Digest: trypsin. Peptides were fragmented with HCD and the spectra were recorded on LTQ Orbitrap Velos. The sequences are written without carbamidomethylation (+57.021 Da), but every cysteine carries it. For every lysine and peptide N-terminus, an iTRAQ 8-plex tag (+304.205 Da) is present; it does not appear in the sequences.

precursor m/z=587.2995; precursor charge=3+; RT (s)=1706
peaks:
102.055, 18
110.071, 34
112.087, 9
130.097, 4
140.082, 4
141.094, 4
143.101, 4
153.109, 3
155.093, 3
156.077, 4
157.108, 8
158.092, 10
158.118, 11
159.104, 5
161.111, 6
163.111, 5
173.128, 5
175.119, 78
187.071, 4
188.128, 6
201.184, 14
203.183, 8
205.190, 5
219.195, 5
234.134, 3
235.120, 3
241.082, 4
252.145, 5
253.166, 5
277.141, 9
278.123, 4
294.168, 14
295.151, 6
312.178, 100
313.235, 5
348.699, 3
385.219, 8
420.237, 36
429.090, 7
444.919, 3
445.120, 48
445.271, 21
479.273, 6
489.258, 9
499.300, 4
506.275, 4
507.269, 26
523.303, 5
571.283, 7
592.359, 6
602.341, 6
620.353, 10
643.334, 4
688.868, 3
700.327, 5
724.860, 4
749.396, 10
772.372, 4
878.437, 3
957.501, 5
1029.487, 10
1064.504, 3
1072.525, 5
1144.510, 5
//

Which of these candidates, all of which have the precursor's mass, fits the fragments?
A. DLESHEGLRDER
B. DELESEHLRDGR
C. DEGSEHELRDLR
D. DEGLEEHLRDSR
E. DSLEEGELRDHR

Selected: E, DSLEEGELRDHR. Totals of matched b and y ions: 4 for A, 5 for B, 2 for C, 2 for D and 10 for E.

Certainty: 0.99
Annotation: immonium E (102.06) | immonium H (110.07) | immonium R-NH3 (112.09) | y(1)-H2O (157.11) | y(1)-NH3 (158.09) | y(1) (175.12) | int. EG (187.07) | y(2)-H2O (294.17) | y(2)-NH3 (295.15) | y(2) (312.18) | y(5)++ (348.70) | int. LRD (385.22) | b(1) (420.24) | a(2) (479.27) | b(2)-H2O (489.26) | b(2) (507.27) | a(3) (592.36) | b(3)-H2O (602.34) | b(3) (620.35) | b(10)++ (724.86) | b(4) (749.40) | b(5) (878.44) | b(7) (1064.50)